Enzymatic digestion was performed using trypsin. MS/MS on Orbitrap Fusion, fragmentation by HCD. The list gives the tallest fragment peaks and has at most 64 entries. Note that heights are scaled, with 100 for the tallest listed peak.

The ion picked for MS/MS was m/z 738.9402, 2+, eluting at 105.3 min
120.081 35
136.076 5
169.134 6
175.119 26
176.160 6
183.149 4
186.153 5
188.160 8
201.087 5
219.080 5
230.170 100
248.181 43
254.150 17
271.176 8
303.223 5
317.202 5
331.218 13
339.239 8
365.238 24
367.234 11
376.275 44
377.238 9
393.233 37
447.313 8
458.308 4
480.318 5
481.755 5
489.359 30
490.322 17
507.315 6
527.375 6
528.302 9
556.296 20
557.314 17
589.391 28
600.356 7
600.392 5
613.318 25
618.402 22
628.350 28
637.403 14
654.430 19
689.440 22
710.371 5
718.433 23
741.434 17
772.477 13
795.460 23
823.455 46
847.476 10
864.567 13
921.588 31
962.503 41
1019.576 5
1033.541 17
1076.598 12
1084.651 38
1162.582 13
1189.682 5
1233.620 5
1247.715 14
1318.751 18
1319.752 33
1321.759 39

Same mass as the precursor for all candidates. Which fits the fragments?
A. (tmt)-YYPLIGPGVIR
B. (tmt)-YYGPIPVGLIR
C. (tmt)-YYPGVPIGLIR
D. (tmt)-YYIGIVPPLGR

B, (tmt)-YYGPIPVGLIR.

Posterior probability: 0.99
Peaks accounted for:
cleaved tag 230.170
b5 823.455
y10 1084.651
b1 393.233
y9 921.588
y1 175.119
b3 613.318
a1 365.238
a5 795.460
b2 556.296
y6 654.430
int PVG 254.150
y6-NH3 637.403
y8 864.567
b8 1076.598
int IPVG 367.234
a2 528.302
y2-NH3 271.176
b7 1019.576
int PVGLI 480.318
b4 710.371
b9 1189.682
imm. Y 136.076
y4 458.308
Apparently also in the isolation window: (tmt)-FLVEEDAEAM(ox)M(ox)AELK(tmt)/3 at m/z 739.38, with y1 376.275, y2 489.359, b2 490.322, b3 589.391, y3 618.402, y4 689.440, b4 718.433, b5 847.476, b6 962.503, b7 1033.541, b8 1162.582, b9 1233.620